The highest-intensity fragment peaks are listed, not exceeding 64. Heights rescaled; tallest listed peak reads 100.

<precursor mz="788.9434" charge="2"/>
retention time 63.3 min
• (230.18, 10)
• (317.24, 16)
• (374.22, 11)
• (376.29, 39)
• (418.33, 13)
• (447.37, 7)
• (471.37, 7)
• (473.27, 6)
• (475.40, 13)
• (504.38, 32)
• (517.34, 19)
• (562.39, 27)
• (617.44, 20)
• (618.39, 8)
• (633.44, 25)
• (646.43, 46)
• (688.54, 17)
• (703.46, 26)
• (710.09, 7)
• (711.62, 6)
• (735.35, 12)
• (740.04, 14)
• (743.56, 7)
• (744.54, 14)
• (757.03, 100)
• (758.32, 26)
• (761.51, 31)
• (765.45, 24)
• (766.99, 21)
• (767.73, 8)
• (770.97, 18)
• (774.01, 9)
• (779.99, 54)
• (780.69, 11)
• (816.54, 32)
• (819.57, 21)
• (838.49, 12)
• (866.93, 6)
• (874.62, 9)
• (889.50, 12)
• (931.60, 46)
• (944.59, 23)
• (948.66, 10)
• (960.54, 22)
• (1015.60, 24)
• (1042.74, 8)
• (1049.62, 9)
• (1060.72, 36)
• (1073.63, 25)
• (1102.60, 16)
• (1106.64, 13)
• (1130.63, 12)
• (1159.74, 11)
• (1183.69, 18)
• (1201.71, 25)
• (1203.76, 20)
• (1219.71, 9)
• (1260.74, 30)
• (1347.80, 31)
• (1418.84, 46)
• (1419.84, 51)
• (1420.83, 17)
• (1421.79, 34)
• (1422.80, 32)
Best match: (tmt)-SGPGTEMALGAK(tmt) (99%)
Modified residues: a TMT 6/10/11-plex tag on the N-terminus and a TMT 6/10/11-plex tag on K12
Formula: C62[13C]8H119N15[15N]2O21S
Precursor error: +1.7 ppm
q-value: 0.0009
Species: Homo sapiens
Observed mass: 1575.872 Da
Order not shown by the fragments: none
Fragment matches: 779.99 is p-H2O++ | 931.60 is y7-NH3 | 376.29 is y1 | 504.38 is y3 | 1260.74 is y11 | 758.32 is b6 | 1201.71 is b11 | 1073.63 is b9 | 960.54 is b8 | 819.57 is y6 | 617.44 is y4 | 1203.76 is y10 | 1183.69 is b11-H2O | 688.54 is y5 | 317.24 is b1 | 1102.60 is a10 | 1106.64 is y9 | 889.50 is b7 | 1130.63 is b10 | 374.22 is b2 | 948.66 is y7 | 1049.62 is y8 | 618.39 is y4 M+1 | 471.37 is b3 | 447.37 is y2

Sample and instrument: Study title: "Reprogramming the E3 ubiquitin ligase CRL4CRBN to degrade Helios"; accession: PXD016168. Derived from Homo sapiens. Experimental condition: run type: fraction series; strain: Jurkat; material: cells; health: T-cell acute lymphoblastic leukemia cell line; time: 4 hours; tmt channels: vehicle (DMSO) x3, ALV1 1 µM, ALV2 1 µM; fraction: 22. Proteins were proteolysed with trypsin. For these measurements the instrument was Orbitrap Fusion Lumos and fragmentation was done by CID. Fragment m/z values are accurate only to about 0.5.